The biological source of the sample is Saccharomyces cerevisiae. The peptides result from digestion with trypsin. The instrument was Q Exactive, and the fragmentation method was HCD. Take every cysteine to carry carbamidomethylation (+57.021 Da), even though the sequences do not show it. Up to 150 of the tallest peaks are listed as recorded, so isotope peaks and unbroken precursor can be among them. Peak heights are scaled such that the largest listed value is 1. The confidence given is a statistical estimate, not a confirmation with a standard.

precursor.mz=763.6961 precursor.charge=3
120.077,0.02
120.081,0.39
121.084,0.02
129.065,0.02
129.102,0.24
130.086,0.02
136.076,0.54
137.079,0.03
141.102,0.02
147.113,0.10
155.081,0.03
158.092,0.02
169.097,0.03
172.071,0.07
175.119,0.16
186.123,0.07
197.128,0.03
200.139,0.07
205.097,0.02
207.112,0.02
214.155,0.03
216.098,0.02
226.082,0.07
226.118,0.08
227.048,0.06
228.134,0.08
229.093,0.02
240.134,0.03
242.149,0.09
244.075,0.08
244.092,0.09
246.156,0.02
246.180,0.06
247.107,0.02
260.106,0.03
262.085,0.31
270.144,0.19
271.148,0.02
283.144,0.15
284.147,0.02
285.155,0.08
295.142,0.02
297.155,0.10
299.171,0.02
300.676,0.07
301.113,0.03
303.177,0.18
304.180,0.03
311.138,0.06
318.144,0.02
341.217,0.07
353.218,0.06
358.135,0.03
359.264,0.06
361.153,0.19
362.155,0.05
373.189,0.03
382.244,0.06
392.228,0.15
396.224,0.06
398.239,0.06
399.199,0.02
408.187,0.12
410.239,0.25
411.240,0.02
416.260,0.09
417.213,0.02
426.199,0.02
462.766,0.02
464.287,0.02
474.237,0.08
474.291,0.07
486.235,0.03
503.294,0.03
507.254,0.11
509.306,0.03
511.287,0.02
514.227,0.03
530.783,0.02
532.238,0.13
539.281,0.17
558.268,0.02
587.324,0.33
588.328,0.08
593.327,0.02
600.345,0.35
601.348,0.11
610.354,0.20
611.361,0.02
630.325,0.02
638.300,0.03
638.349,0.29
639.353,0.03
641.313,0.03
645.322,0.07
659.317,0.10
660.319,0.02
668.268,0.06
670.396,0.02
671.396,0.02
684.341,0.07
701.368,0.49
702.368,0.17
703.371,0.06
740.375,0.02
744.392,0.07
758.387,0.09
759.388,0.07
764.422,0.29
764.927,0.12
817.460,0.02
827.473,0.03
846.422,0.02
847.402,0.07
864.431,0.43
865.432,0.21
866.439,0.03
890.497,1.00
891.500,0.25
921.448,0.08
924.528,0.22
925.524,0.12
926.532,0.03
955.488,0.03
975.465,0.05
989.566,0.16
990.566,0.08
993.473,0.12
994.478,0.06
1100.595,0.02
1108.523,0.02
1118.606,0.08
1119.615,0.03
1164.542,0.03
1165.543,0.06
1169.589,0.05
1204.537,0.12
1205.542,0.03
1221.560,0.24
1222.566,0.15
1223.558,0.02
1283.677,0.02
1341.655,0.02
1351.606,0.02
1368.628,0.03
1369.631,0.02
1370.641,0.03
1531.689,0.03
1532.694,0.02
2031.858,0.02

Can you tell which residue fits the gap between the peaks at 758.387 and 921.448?
The observed gap, 163.061, agrees with the residue mass of tyrosine (Y), 163.063.

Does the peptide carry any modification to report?
No, nothing to report.

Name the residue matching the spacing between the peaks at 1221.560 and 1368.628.
The gap comes to 147.068. The residue that fits is phenylalanine (F), residue mass 147.068.

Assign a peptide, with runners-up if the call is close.
TCVLQGVYFGGNEYNGNLGAR
Estimated probability: 0.99

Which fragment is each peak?
136.076,imm. Y
701.368,y7
864.431,y8
120.081,imm. F
587.324,y6
262.085,b2
1221.560,y12
865.432,y8 iso1
361.153,b3
303.177,y3
702.368,y7 iso1
175.119,y1
283.144,YF-CO internal
1222.566,y12 iso1
993.473,y9
1204.537,y12-NH3
659.317,b6
244.092,NE internal
242.149,LQ internal
758.387,b7
416.260,y4
474.237,b4
285.155,QGV internal
228.134,NL internal
921.448,b8
588.328,y6 iso1
244.075,b2-H2O
200.139,NL-CO internal
759.388,b7 iso1
226.082,NE-H2O internal
172.071,GN internal
684.341,y7-NH3
341.217,VLQ internal
847.402,y8-NH3
703.371,y7 iso2
311.138,YF internal
398.239,VLQG internal
994.478,y9 iso1
1165.543,b11-NH3
362.155,b3 iso1
975.465,y9-H2O
214.155,LQ-CO internal
1205.542,y12-NH3 iso1
373.189,CVL internal
358.135,GGNE internal
1368.628,y13
866.439,y8 iso2
1164.542,y11
304.180,y3 iso1
260.106,CV internal
137.079,imm. Y iso1
301.113,GNE internal
641.313,b6-H2O
1370.641,y13 iso2
1531.689,y14
1532.694,y14 iso1
121.084,imm. F iso1
246.156,y2
229.093,GGN internal
205.097,FG internal
740.375,b7-H2O
216.098,NE-CO internal
299.171,LQG internal
1351.606,y13-NH3
399.199,NGNL internal
1369.631,y13 iso1
284.147,YF-CO internal iso1
660.319,b6 iso1
129.065,GA internal
158.092,y1-NH3

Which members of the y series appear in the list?
y1, y2, y3, y4, y6, y7, y8, y9, y11, y12, y13 and y14.

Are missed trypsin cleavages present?
Count: 0.

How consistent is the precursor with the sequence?
The mass error is +0.9 ppm, as the calculated m/z is 763.6954.